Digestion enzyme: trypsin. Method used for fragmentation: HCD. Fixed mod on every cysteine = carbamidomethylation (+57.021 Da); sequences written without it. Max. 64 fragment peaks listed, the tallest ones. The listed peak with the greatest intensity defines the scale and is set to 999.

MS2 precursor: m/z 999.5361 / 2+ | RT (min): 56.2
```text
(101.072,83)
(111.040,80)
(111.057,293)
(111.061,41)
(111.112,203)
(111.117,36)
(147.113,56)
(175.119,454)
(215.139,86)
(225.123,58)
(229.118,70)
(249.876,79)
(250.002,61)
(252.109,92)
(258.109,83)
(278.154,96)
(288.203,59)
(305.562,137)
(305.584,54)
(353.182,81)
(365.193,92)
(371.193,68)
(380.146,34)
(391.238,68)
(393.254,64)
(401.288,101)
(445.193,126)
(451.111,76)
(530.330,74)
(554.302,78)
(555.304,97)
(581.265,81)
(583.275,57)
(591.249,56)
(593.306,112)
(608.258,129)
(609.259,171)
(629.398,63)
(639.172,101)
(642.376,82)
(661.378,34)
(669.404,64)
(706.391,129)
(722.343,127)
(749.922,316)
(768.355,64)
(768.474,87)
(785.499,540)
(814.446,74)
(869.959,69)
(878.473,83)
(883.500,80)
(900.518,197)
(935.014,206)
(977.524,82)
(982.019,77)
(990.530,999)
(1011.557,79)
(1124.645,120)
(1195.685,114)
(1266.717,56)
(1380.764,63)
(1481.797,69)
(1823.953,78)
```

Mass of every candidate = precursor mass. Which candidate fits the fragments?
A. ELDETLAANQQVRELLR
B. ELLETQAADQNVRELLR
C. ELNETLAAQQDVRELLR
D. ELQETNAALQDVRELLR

D
Matched b and y ions: 8 for A, 8 for B, 10 for C and 12 for D.

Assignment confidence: 99%
Assignments:
immonium Q	101.072
y1	175.119
a2	215.139
b2-18	225.123
QE internal	258.109
y2	288.203
b3-18	353.182
b3	371.193
y3	401.288
y4	530.330
b5-18	583.275
y11^2	642.376
y5-17	669.404
y13^2	749.922
b7-18	768.355
y6-17	768.474
y6	785.499
y14^2	814.446
y15-17^2	869.959
y15^2	878.473
y7-17	883.500
y16^2	935.014
precursor-18^2	990.530
y8-17	1011.557
y9-17	1124.645
y10-17	1195.685
y11-17	1266.717
y12-17	1380.764
y13-17	1481.797
b16	1823.953